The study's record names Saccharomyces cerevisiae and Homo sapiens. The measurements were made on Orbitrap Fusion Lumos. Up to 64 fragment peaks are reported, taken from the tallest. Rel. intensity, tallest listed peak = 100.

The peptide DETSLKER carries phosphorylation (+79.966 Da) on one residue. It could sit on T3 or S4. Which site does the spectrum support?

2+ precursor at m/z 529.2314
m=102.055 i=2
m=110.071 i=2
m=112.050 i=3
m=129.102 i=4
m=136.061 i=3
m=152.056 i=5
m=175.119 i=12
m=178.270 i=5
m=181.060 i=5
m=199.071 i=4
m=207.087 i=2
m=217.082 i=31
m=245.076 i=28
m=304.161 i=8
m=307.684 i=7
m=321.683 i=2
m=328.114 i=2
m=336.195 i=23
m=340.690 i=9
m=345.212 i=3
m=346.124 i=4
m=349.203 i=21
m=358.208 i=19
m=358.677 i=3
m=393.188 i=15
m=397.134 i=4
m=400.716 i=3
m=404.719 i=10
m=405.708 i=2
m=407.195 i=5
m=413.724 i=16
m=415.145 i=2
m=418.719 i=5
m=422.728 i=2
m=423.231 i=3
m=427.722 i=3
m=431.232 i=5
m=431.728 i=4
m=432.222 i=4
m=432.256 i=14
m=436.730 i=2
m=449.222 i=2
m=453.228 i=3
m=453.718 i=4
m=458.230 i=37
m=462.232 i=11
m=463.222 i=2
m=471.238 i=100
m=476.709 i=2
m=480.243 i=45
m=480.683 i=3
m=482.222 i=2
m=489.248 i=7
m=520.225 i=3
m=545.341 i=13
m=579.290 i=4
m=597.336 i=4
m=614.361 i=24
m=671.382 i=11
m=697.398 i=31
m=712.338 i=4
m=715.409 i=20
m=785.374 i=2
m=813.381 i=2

Looking at b3 at 346.124 and y5 at 712.338, the match is with S4, not with T3. S4 bears the modification, and the peptide is DETS[+79.9663]LKER.

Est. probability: 99%
Assigned peaks: 102.055 (imm E) | 175.119 (y1) | 217.082 (a2) | 245.076 (b2) | 304.161 (y2) | 307.684 (y5-H3PO4(2+)) | 328.114 (b3-H2O) | 346.124 (b3) | 358.208 (y6-H3PO4(2+)) | 393.188 (b7-H3PO4(2+)) | 407.195 (y6(2+)) | 415.145 (b4-H3PO4) | 422.728 (y7-H3PO4(2+)) | 432.256 (y3) | 480.243 (p-H3PO4(2+)) | 520.225 (p-H2O(2+)) | 545.341 (y4) | 614.361 (y5-H3PO4) | 712.338 (y5) | 715.409 (y6-H3PO4) | 785.374 (b7-H3PO4) | 813.381 (y6)